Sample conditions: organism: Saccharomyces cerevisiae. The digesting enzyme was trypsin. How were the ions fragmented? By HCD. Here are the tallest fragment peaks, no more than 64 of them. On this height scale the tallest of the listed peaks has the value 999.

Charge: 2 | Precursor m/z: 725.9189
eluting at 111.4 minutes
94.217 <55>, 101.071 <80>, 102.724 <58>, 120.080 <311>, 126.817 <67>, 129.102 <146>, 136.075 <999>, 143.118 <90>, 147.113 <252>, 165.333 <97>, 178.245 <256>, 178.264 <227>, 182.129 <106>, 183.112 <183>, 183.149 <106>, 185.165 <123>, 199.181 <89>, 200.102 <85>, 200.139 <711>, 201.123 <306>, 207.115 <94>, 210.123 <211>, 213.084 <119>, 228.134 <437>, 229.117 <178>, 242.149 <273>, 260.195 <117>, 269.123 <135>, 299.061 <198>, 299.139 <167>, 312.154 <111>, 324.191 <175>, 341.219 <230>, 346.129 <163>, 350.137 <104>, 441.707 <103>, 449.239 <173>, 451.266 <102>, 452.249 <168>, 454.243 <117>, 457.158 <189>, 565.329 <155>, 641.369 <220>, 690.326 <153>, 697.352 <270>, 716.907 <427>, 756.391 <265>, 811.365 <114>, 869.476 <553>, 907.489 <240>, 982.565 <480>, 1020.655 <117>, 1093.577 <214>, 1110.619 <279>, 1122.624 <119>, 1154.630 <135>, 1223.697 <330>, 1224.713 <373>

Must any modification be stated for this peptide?
Negative.

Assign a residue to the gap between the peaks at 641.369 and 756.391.
gap=115.022; residue=aspartate (D); residue mass=115.027

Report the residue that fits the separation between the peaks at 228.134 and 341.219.
Spacing 113.085 -> leucine or isoleucine (L/I), residue mass 113.084.

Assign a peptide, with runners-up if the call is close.
  QVLQLIDSFFLK, probability 99%

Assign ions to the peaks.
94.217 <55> ?, 101.071 <80> a(1), 102.724 <58> ?, 120.080 <311> imm F, 126.817 <67> ?, 129.102 <146> y(1)-H2O, 136.075 <999> ?, 143.118 <90> ?, 147.113 <252> y(1), 165.333 <97> ?, 178.245 <256> ?, 178.264 <227> ?, 182.129 <106> ?, 183.112 <183> ?, 183.149 <106> ?, 185.165 <123> ?, 199.181 <89> ?, 200.102 <85> ?, 200.139 <711> a(2), 201.123 <306> ID-CO internal, 207.115 <94> ?, 210.123 <211> b(2)-H2O, 213.084 <119> ?, 228.134 <437> b(2), 229.117 <178> ID internal, 242.149 <273> LQ internal, 260.195 <117> y(2), 269.123 <135> ?, 299.061 <198> ?, 299.139 <167> ?, 312.154 <111> ?, 324.191 <175> b(3)-NH3, 341.219 <230> b(3), 346.129 <163> ?, 350.137 <104> DSF internal, 441.707 <103> ?, 449.239 <173> ?, 451.266 <102> b(4)-H2O, 452.249 <168> b(4)-NH3, 454.243 <117> ?, 457.158 <189> ?, 565.329 <155> b(5)-NH3, 641.369 <220> y(5), 690.326 <153> ?, 697.352 <270> ?, 716.907 <427> parent-H2O++, 756.391 <265> y(6), 811.365 <114> ?, 869.476 <553> y(7), 907.489 <240> ?, 982.565 <480> y(8), 1020.655 <117> ?, 1093.577 <214> ?, 1110.619 <279> y(9), 1122.624 <119> ?, 1154.630 <135> ?, 1223.697 <330> y(10), 1224.713 <373> ?

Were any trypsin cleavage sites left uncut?
Zero missed sites.

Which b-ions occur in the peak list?
b2 and b3.

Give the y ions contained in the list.
y1, y2, y5, y6, y7, y8, y9 and y10.